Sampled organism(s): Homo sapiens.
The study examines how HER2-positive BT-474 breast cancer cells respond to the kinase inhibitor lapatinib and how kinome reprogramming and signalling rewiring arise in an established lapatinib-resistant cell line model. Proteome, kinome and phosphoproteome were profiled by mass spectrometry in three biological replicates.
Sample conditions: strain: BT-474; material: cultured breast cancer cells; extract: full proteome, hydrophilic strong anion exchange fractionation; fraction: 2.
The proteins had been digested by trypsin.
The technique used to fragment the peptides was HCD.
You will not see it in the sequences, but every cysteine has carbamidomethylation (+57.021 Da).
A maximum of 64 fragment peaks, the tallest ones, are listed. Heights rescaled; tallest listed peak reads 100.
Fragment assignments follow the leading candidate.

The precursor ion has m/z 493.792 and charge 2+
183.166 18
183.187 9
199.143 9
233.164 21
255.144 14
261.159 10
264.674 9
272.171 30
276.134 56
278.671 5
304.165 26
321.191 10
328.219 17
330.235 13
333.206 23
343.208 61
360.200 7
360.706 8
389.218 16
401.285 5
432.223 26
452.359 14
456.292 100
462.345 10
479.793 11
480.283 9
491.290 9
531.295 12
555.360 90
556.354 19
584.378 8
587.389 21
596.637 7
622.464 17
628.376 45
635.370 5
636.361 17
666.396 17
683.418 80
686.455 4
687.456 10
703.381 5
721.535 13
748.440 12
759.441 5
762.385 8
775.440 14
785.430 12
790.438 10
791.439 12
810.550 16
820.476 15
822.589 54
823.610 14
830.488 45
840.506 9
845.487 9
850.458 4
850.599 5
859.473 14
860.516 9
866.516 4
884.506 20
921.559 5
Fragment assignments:
y2	272.171
y3	343.208
y4	456.292
y5	555.360
y6	683.418
y7	830.488
b2	304.165
b3	432.223
b4	531.295
y2-NH3	255.144
y6-NH3	666.396
internal-FQ	276.134
Top hit: [+43.0058]-LFQVLAPR (0.99)
PTMs: carbamylation on the N-terminus
Formula: C46H75N13O11
Calculated monoisotopic mass: 985.5709 Da
Bond coverage: 6 of 7
From protein: Large ribosomal subunit protein bL17m (MRPL17, Q9NRX2)
Observed mass: 985.569 Da